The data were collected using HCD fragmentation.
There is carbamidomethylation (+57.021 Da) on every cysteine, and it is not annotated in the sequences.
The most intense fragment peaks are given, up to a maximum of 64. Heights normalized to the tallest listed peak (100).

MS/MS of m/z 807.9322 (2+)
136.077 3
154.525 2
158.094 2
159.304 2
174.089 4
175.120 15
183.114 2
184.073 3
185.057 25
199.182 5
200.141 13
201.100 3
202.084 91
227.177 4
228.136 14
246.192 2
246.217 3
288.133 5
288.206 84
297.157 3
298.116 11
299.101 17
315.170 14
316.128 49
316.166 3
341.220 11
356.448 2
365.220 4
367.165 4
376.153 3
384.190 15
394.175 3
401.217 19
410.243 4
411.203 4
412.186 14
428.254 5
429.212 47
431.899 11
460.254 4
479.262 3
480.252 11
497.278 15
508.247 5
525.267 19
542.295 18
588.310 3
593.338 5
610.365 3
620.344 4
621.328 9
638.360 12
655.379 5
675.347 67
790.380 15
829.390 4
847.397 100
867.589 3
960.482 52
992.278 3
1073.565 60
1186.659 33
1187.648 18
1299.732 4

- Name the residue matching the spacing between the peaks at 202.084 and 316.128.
  A difference of 114.044 is observed; it matches asparagine (N), residue mass 114.043.

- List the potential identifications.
  NSNIILLGDSQGDLR (prob. 99%)

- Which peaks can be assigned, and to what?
  y1-NH3+ at 158.09 | a2+ at 174.09 | y1+ at 175.12 | b2-H2O+ at 184.07 | b2-NH3+ at 185.06 | internal-II-CO at 199.18 | internal-NI-CO at 200.14 | b2+ at 202.08 | internal-II at 227.18 | internal-NI at 228.14 | a3+ at 288.13 | y2+ at 288.21 | internal-SNI-H2O at 297.16 | b3-H2O+ at 298.12 | b3-NH3+ at 299.10 | internal-SNI at 315.17 | b3+ at 316.13 | internal-NII at 341.22 | a4+ at 401.22 | b4-H2O+ at 411.20 | b4-NH3+ at 412.19 | internal-SNII at 428.25 | b4+ at 429.21 | y4+ at 460.25 | b5-NH3+ at 525.27 | b5+ at 542.30 | y5+ at 588.31 | b6-NH3+ at 638.36 | b6+ at 655.38 | y6+ at 675.35 | y7+ at 790.38 | y8-H2O+ at 829.39 | y8+ at 847.40 | y9+ at 960.48 | y10+ at 1073.57 | y11+ at 1186.66 | y12+ at 1299.73